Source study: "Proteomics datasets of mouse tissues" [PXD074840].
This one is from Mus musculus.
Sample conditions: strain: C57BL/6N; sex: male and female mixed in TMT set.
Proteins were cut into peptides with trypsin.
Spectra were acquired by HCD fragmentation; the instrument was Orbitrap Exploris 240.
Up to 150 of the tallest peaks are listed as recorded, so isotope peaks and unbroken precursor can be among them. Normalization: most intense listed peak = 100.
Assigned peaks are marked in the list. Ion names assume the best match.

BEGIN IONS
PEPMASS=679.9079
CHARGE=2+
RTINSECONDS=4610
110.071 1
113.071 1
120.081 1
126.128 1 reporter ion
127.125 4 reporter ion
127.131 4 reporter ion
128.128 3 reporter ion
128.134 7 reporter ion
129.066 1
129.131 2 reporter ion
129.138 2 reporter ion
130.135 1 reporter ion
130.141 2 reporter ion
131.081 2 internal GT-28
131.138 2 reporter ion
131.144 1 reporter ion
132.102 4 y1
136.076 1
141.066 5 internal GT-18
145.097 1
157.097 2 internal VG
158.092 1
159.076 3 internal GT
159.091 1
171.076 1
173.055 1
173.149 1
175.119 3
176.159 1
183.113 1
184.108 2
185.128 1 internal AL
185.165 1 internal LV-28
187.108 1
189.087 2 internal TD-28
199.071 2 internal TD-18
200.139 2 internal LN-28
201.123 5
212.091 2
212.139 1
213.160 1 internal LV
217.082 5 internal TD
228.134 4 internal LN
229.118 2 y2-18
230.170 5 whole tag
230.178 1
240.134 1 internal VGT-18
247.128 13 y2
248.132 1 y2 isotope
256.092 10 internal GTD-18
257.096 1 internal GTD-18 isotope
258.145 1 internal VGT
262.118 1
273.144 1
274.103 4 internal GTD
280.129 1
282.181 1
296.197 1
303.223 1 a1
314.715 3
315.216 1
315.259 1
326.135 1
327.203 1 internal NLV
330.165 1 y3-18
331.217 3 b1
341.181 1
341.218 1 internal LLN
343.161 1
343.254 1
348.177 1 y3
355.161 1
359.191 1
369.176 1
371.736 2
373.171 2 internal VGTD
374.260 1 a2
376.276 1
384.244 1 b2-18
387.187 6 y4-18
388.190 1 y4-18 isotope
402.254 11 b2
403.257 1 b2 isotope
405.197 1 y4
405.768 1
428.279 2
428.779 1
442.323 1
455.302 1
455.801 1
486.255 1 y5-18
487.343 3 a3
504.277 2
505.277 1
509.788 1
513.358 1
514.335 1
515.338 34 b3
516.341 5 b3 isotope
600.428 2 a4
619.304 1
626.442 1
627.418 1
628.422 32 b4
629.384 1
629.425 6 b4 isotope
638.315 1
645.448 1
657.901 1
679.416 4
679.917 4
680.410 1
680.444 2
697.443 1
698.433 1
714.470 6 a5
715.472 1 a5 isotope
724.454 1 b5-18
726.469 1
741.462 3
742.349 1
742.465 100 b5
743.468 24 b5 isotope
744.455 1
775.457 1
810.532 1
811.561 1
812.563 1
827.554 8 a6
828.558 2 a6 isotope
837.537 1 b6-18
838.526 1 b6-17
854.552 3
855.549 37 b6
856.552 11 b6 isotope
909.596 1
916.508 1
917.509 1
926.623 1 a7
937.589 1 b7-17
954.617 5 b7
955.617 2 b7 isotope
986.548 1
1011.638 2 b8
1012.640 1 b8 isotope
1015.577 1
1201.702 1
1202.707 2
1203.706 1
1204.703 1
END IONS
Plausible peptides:
1. (tmt)-TALLNLVGTDL	high, 99%
Chemical formula: C58[13C]4H108N13[15N]O19 | Monoisotopic mass: 1357.8020 Da | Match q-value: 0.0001 | Protein: Annexin A8 (Anxa8, O35640)
Likely co-fragmented peptide: (tmt)-LVALLDTLDR, charge 2, m/z 679.42; its peaks: y1 175.12, b2 442.32, y4 504.28, b3 513.36, y5 619.30, b4 626.44, b6 854.55, y8 916.51, y9 1015.58